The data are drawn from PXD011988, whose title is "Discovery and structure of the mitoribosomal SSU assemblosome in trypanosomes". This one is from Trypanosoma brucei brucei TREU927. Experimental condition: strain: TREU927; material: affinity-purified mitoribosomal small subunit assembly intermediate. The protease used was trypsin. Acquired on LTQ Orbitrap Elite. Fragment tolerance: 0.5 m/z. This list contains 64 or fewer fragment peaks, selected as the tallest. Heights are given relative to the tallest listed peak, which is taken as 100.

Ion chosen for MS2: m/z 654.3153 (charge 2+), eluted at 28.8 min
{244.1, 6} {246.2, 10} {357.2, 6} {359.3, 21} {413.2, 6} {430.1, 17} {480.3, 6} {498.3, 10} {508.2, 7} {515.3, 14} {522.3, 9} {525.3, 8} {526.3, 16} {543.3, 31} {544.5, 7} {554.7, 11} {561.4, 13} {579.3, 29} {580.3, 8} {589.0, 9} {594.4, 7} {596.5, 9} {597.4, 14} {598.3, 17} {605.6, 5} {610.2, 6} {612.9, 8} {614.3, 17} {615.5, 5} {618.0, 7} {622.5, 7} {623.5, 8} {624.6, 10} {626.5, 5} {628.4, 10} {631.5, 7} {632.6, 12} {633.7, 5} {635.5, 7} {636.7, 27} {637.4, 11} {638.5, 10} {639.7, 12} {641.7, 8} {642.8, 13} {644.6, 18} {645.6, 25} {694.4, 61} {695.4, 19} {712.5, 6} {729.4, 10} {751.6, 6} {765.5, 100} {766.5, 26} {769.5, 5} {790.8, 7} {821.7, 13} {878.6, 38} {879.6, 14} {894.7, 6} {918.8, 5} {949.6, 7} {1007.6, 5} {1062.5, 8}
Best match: ADNELADGYLAR
Conf.: very high, 99%
Chemical formula: C55H86N16O21; Precursor error: +0.5 ppm; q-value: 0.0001; Protein match: Uncharacterized protein (Tb10.70.1890, Q38B81); Protein's organism: Trypanosoma brucei; Residues the ladder does not order: A1-N3, A11-R12
Peak labels: y2 at 246.2, y3 at 359.3, b4-NH3 at 413.2, b4 at 430.1, a5 at 515.3, y4 at 522.3, b5-H2O at 525.3, b5-NH3 at 526.3, b5 at 543.3, y10²⁺ or y5-H2O at 561.4, y5 at 579.3, y5 iso1 at 580.3, b6 at 614.3, precursor-H2O²⁺ at 645.6, y6 at 694.4, y6 iso1 at 695.4, b7 at 729.4, y7 at 765.5, y7 iso1 at 766.5, b8-NH3 at 769.5, y8 at 878.6, y8 iso1 at 879.6, y9 at 1007.6, b10 at 1062.5